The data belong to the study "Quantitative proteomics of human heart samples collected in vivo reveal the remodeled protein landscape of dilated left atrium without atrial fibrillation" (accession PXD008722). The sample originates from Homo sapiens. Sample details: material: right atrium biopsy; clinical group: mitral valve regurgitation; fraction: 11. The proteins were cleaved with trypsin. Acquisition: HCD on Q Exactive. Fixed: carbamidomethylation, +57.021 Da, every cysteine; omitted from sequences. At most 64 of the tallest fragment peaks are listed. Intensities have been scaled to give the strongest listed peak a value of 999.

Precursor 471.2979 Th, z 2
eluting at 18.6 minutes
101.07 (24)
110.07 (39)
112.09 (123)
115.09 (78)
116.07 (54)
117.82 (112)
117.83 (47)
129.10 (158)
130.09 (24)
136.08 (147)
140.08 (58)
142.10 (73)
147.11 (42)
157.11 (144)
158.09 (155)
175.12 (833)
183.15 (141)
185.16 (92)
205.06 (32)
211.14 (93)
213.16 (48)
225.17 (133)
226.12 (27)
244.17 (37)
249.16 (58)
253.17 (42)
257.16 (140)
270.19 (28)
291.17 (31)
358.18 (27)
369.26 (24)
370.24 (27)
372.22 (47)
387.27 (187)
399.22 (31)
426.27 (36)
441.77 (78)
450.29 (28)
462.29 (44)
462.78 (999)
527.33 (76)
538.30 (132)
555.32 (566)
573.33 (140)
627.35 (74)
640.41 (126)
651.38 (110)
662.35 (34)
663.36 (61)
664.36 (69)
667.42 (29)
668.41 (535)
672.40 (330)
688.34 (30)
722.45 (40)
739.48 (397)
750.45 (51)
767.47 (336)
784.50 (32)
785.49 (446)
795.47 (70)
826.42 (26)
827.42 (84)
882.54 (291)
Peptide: RLVGEIVR
Match confidence: 95%
Also possible: RIVGELVR (5%)
Modified residues: none
Elemental formula: C41H76N14O11
Monoisotopic mass: 940.5818 Da
Error: -0.6 ppm
Intensity explained: 71%
Assignments, assuming the first:
462.78  prec-17^2
175.12  y1
555.32  b5
668.41  b6
785.49  y7
739.48  a7
767.47  b7
672.40  y6
387.27  y3
158.09  y1-17
157.11  y1-18
257.16  y2-17
573.33  y5
538.30  b5-17
640.41  a6
112.09  imm. R-17
651.38  b6-17
185.16  int LV-28
527.33  a5
750.45  b7-17
213.16  int LV
462.29  prec-18^2
253.17  b2-17
399.22  int LVGE
270.19  b2
370.24  y3-17
369.26  b3